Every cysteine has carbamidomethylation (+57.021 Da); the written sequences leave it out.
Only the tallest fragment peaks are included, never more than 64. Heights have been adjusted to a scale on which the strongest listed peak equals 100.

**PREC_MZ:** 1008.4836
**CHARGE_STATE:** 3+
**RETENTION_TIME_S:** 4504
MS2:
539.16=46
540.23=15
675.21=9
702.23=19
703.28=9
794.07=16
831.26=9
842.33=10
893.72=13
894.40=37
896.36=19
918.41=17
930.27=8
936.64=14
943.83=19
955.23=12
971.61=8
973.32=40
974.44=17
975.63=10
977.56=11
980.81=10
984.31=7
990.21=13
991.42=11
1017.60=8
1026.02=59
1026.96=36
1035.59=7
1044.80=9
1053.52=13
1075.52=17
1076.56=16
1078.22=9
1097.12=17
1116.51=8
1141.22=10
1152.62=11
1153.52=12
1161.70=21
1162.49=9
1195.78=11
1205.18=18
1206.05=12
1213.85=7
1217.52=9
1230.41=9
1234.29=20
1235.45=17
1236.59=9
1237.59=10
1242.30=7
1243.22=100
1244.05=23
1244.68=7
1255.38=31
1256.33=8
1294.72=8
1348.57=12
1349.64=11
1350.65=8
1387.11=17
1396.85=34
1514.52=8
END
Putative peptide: SGDAAIVEMVPGKPMCVESFSQ[+0.9840]YPPLGR (strong)
PTMs: deamidation on Q22; Monoisotopic mass: 3022.4239 Da; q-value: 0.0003; Observed mass: 3022.429 Da
Labelled peaks: 539.16 y(5); 540.23 y(5) 13C; 702.23 y(6); 703.28 y(6) 13C; 831.26 y(7); 918.41 y(8); 936.64 b(18)^2+; 973.32 b(10); 974.44 b(10) 13C; 977.56 y(17)^2+; 1026.02 y(18)^2+; 1053.52 b(20)^2+; 1075.52 y(19)^2+; 1097.12 b(21)^2+; 1141.22 y(20)^2+; 1152.62 b(22)-18^2+ or y(10); 1161.70 b(22)^2+; 1237.59 b(13)-18; 1243.22 b(23)^2+; 1255.38 y(22)^2+ or b(13); 1396.85 b(26)^2+

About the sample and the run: Peptides were generated by digestion with trypsin. Fragment ions were generated by CID. Fragment tolerance: 0.5 m/z.